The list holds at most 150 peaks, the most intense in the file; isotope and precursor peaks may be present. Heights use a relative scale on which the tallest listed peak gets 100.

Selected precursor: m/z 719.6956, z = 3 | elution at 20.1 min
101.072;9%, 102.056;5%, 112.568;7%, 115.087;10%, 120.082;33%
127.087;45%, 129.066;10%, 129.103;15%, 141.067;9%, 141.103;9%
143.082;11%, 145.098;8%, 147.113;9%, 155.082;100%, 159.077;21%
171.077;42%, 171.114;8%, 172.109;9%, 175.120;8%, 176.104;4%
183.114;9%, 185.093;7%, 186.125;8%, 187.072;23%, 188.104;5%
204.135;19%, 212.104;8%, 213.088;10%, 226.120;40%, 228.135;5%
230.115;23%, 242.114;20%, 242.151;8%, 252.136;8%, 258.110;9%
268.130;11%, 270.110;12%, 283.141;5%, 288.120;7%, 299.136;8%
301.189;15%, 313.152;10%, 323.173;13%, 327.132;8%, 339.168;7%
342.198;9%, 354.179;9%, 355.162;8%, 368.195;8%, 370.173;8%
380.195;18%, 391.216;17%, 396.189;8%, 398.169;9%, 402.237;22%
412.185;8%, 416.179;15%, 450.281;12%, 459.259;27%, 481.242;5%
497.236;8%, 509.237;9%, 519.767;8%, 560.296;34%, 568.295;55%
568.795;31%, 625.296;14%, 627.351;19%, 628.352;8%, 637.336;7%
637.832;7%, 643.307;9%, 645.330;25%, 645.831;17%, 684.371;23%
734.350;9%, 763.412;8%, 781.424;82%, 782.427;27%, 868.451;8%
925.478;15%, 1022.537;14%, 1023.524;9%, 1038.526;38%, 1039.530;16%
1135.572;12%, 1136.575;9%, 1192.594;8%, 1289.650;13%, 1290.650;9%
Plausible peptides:
1. GETGAVGAPGAPGPP(+15.99)GSPGPAGPTGK - 90%
Modifications: oxidation on P15; Precursor mass error: +7.0 ppm; Intensity explained: 80%; Bond coverage: 17 of 25; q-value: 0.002; From protein: Collagen alpha-1(II) chain (COL2A1, P02458); Protein positions: 1059-1084; Measured neutral mass: 2156.065 Da
Ion assignments: y1 147.11 | y2 204.14 | y4 402.24 | y5 459.26 | y7 627.35 | y8 684.37 | y9 781.42 | y9(2+) 391.22 | y10 868.45 | y11 925.48 | y12 1038.53 | y12(2+) 519.77 | y13 1135.57 | y13(2+) 568.30 | y14 1192.59 | y15 1289.65 | y15(2+) 645.33 | b2 187.07 | b3 288.12 | b5 416.18 | b8 643.31 | y1-H2O 129.10 | y2-H2O 186.13 | y9-H2O 763.41 | b3-H2O 270.11 | b4-H2O 327.13 | b5-H2O 398.17 | b6-H2O 497.24 | b8-H2O 625.30 | a2 159.08 | int. GA-CO 101.07 | int. PG-CO 127.09 | int. GA 129.07 | int. P(+15.99)G-CO 143.08 | int. PG 155.08 | int. P(+15.99)G 171.08 | int. AV 171.11 | int. SP 185.09 | int. TGA-H2O 212.10 | int. GAP 226.12 | int. GAV 228.14 | int. TGA 230.12 | int. GSP 242.11 | int. PGP 252.14 | int. P(+15.99)GS 258.11 | int. GPP(+15.99) 268.13 | int. GAPG 283.14 | int. GSPG 299.14 | int. GPTG 313.15 | int. PGAP 323.17 | int. SPGP 339.17 | int. PP(+15.99)GS 355.16 | int. PGAPG 380.20 | int. P(+15.99)GSPG 412.19 | int. PAGPTG 481.24 | int. PGPP(+15.99)GS 509.24 | imm. E 102.06 | y13(2+) isotope 568.80 | y7 isotope 628.35 | y15(2+) isotope 645.83 | y9 isotope 782.43 | y12 isotope 1039.53 | y13 isotope 1136.58 | y15 isotope 1290.65

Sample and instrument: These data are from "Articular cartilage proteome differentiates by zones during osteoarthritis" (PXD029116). Sample from Homo sapiens. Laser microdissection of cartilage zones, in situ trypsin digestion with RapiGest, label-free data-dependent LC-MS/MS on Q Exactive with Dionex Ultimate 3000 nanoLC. Conditions of this sample: material: articular cartilage; extract: deep zone. Protease: trypsin. What were the spectra measured on? Q Exactive.